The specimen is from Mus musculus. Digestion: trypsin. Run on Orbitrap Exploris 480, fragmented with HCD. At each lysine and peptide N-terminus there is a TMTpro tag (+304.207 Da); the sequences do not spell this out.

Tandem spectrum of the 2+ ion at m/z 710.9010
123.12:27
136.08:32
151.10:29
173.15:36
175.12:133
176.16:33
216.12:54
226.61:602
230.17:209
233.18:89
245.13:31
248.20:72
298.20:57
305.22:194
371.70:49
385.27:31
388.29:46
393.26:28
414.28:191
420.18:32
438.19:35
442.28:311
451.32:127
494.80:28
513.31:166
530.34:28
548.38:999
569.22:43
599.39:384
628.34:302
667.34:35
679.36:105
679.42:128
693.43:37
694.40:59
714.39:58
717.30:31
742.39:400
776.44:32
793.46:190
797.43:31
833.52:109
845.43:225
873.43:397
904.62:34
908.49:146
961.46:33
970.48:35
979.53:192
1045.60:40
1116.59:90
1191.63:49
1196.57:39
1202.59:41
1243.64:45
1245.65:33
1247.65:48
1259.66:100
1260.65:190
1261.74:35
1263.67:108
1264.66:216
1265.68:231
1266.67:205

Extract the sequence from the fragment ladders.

Precursor record: m/z 710.9010 | charge 2+ | neutral mass 1419.787 Da.

We read the y series from the C-terminus, starting from water plus a proton (19.018):
y1 451.32: +432.30 = K(+304.21)
y2 548.38: +97.06 = P
y3 679.42: +131.04 = M
y4 793.46: +114.04 = N
y5 908.49: +115.03 = D
y6 979.53: +71.04 = A
Mass difference, last y ion to MH+: 441.26 = H with the terminal +304.21

b series (read from the N-terminus; start 1.007, a proton):
b1 442.28: +441.27 = H with the terminal +304.21
b2 513.31: +71.03 = A
b3 628.34: +115.03 = D
b4 742.39: +114.05 = N
b5 873.43: +131.04 = M
b6 970.48: +97.05 = P
The last b ion falls 432.30 short of MH+ minus water, which corresponds to K(+304.21)

The peptide comes out as HADNMPK, calculated mass 1419.779 Da.

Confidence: 0.99
Ion assignments: tag ion = 305.22, b_4^2 = 371.70, a_1 = 414.28, b_1 = 442.28, y_1 = 451.32, b_2 = 513.31, y_2 = 548.38, b_3 = 628.34, y_3 = 679.42, a_4 = 714.39, b_4 = 742.39, y_4-17 = 776.44, y_4 = 793.46, a_5 = 845.43, b_5 = 873.43, y_5 = 908.49, b_6 = 970.48, y_6 = 979.53